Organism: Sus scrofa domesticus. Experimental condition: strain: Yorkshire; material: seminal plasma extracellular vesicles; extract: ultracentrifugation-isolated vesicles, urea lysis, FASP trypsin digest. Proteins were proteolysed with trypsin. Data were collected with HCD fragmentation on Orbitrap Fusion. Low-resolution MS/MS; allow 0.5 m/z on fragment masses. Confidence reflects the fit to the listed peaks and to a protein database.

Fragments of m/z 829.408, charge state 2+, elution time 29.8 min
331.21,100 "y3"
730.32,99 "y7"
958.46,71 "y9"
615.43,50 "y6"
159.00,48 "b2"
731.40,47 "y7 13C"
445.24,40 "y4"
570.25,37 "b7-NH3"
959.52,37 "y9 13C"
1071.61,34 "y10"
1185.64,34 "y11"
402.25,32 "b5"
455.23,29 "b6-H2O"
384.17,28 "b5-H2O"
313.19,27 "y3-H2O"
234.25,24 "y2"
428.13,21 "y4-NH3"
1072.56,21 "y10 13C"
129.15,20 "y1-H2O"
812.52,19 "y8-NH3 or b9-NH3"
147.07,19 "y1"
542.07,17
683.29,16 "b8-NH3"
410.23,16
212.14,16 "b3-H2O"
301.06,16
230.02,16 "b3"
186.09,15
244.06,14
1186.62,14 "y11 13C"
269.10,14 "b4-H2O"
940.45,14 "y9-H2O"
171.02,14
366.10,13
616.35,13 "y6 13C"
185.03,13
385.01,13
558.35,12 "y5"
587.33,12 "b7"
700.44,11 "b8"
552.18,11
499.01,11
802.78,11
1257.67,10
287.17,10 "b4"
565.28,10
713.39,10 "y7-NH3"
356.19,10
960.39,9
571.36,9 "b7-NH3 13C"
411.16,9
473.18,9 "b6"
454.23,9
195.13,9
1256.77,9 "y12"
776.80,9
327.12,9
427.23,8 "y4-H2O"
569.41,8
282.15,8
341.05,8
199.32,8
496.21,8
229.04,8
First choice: TGAGDANIEVN[+0.9840]GLNPSK, good
Calculated monoisotopic mass: 1656.7955 Da | Cleavages seen: 14 of 16 | Observed mass: 1656.801 Da | Order not shown by the fragments: T1-G2, E9-V10